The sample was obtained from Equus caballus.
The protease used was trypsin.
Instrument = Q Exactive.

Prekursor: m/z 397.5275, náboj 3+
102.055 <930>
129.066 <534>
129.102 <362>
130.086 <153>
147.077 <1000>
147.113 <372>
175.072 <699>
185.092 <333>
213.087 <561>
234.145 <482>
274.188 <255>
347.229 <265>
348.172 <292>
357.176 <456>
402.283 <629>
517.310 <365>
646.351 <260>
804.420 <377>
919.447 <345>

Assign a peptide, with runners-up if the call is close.
- SSPDSAEDVRK (almost certain)

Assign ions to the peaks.
imm(E) = 102.06 | y1-H2O = 129.10 | y1-NH3 = 130.09 | a2 = 147.08 | y1 = 147.11 | b2 = 175.07 | int. SP = 185.09 | int. PD = 213.09 | y3 = 402.28 | y4 = 517.31 | y5 = 646.35 | y7 = 804.42 | y8 = 919.45

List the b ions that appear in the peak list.
b2.